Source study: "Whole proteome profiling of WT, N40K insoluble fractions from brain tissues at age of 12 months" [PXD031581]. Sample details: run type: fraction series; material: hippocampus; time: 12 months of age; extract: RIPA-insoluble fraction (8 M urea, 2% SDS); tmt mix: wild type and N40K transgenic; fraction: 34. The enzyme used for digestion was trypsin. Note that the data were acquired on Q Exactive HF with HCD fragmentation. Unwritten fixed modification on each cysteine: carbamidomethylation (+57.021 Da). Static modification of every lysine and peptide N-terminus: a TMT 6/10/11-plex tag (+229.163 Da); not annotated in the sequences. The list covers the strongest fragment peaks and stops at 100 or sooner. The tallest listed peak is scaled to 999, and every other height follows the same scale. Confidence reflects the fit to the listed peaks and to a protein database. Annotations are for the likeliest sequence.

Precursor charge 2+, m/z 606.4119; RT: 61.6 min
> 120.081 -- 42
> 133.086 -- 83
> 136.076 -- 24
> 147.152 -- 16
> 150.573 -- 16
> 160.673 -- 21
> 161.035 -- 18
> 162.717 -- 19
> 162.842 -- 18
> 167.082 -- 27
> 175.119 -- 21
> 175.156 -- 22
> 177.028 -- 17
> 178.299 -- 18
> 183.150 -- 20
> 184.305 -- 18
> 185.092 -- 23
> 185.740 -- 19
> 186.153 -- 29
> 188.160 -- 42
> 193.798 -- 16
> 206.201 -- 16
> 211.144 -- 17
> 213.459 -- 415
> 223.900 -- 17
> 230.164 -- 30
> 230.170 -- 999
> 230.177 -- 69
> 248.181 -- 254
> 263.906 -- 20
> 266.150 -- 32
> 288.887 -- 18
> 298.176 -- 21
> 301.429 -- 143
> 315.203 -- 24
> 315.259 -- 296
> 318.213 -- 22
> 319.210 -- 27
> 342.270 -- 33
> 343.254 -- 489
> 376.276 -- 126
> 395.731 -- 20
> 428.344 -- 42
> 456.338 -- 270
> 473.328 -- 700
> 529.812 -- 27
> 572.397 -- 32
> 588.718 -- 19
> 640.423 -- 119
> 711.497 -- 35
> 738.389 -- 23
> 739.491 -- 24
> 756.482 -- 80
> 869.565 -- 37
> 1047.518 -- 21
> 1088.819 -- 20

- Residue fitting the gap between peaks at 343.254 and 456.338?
  A residue mass of 113.084, that of leucine or isoleucine (L/I), matches the observed gap of 113.084.

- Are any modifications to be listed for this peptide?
  The answer is no.

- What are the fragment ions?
  167.08 [internal-PS-H2O]; 183.15 [internal-LP-CO]; 185.09 [internal-PS]; 211.14 [internal-LP]; 230.17 [whole tag]; 298.18 [internal-LPS]; 315.26 [a1+]; 343.25 [b1+]; 376.28 [y1+]; 428.34 [a2+]; 456.34 [b2+]; 473.33 [y2+]; 572.40 [y3+]; 640.42 [b4+]; 711.50 [a5+]; 739.49 [b5+]; 756.48 [y5+]; 869.57 [y6+]

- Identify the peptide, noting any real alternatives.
  * ILPSVPK (0.95)

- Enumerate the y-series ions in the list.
  y1, y2, y3, y5 and y6.